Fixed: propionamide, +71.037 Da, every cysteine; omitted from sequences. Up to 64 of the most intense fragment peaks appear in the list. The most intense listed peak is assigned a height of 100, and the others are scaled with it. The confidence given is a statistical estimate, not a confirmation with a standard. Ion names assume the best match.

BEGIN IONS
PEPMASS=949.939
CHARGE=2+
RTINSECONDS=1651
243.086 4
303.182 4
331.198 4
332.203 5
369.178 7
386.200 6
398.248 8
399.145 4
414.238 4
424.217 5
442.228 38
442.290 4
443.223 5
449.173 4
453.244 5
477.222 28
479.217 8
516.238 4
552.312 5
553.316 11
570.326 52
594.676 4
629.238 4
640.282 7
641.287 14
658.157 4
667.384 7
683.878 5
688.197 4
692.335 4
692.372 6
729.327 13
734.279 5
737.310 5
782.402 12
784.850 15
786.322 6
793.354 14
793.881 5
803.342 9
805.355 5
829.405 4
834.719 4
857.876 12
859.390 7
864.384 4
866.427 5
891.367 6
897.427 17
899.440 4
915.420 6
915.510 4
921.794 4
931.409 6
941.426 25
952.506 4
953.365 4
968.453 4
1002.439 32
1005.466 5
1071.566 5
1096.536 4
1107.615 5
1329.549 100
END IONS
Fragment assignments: 303.182 = y2 +QR; 477.222 = y3 +C; 640.282 = y4 +Y; 803.342 = y5 +Y; 931.409 = y6 +Q; 1002.439 = y7 +A; 1329.549 = y10 +PDD; 729.327 = y11²⁺ +K; 793.354 = y12²⁺ +Q; 857.876 = y13²⁺ +E; 442.228 = b4; 570.326 = b5 +K; 667.384 = b6 +P; 782.402 = b7 +D; 897.427 = b8 +D; 968.453 = b9 +A; 1096.536 = b10 +Q; 786.322 = y5-NH3; 784.850 = y12-NH3²⁺; 424.217 = b4-H2O; 552.312 = b5-H2O; 941.426 = parent-NH3²⁺; 386.200 = int EQK; 629.238 = int QYYC
Peptide call: ALEQKPDDAQYYCQR 0.99
Modifications: only the fixed ones | Elemental formula: C81H123N23O28S | Matched intensity: 67% | Bonds covered: 12 of 14 | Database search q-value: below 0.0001 | Protein match: Protein SGT1 homolog (SUGT1, Q9Y2Z0) | Residues: 37-51 | Observed mass: 1897.863 Da | Residues whose order the peaks leave open: A1-L2, Q14-R15

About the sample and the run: Sampled organism(s): Homo sapiens. Recorded for this sample: material: cerebral cortex; clinical group: chronic traumatic encephalopathy; extract: sarkosyl-insoluble fraction. Enzyme used for proteolysis: trypsin. The data come from timsTOF Pro.